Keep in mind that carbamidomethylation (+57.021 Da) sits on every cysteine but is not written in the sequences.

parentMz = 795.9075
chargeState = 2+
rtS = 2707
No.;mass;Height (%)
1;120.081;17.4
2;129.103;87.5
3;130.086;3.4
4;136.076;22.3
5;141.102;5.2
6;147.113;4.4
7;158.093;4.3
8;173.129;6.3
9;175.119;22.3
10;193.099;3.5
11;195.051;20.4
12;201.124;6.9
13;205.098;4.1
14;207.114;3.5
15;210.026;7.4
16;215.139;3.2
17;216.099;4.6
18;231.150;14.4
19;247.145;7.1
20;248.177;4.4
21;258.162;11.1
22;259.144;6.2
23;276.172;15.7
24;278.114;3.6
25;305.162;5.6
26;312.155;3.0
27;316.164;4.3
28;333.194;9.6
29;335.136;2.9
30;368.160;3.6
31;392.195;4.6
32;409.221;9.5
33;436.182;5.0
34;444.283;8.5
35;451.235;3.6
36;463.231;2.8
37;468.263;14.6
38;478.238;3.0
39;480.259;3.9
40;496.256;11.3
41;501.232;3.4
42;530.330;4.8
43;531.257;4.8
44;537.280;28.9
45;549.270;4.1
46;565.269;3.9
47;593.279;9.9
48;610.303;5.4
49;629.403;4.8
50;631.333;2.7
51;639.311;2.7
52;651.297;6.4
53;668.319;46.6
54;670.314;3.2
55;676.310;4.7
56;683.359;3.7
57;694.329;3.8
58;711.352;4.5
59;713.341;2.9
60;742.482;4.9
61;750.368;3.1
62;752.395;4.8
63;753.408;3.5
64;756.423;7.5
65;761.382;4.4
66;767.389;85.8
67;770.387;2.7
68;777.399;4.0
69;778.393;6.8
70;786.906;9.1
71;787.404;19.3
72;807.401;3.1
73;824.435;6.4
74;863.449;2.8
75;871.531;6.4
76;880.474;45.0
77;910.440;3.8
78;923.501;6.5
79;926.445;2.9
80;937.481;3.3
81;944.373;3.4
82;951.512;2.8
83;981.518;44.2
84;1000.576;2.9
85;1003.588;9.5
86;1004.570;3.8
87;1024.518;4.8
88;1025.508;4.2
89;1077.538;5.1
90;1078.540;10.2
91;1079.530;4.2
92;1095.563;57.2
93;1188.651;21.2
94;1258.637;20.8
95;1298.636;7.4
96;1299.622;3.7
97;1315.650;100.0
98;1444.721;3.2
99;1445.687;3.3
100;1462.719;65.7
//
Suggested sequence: KFGYNTIVMGASFR
Assignment confidence: secure, 99%
Lower-ranked matches: none in contention
Modified residues: none | Chemical formula: C73H111N19O19S | Precursor mass error: -1.2 ppm | Explained intensity: 69% | Backbone bonds with an ion: 12 of 13 | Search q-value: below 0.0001 | Protein match: Transaldolase (FUG_LOCUS55326, A0A4E9E673) | Position in protein: 306-319 | Organism: Gibberella zeae | Precursor neutral mass: 1589.800 Da | Stretches of unproven order: S12-F13
Fragment annotation:
  120.081 imm F
  136.076 imm Y
  158.093 y1-NH3
  175.119 y1
  205.098 int. FG
  215.139 int. TI
  216.099 int. NT
  248.177 a2
  258.162 b2-H2O
  259.144 b2-NH3
  276.172 b2
  278.114 int. YN
  305.162 y2-NH3
  316.164 b3-NH3
  333.194 b3
  335.136 int. GYN
  368.160 int. FGY
  392.195 y3-NH3
  409.221 y3
  436.182 int. GYNT
  463.231 y4-NH3
  468.263 a4
  480.259 y4
  496.256 b4
  537.280 y5
  593.279 b5-NH3
  610.303 b5
  651.297 y6-NH3
  668.319 y6
  694.329 b6-NH3
  711.352 b6
  750.368 y7-NH3
  767.389 y7
  786.906 precursor-H2O(2+)
  787.404 precursor-NH3(2+)
  807.401 b7-NH3
  824.435 b7
  863.449 y8-NH3
  880.474 y8
  923.501 b8
  981.518 y9
  1078.540 y10-NH3
  1095.563 y10
  1258.637 y11
  1298.636 y12-NH3
  1315.650 y12
  1444.721 y13-H2O
  1445.687 y13-NH3
  1462.719 y13

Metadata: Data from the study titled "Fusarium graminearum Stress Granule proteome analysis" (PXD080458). The sample was taken from Fusarium graminearum. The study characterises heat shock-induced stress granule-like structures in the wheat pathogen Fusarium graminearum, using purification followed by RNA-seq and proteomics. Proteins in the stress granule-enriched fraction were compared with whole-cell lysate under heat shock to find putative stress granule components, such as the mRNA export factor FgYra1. Recorded for this sample: extract: stress granule-enriched fraction. The digesting enzyme was trypsin. Measured on Q Exactive.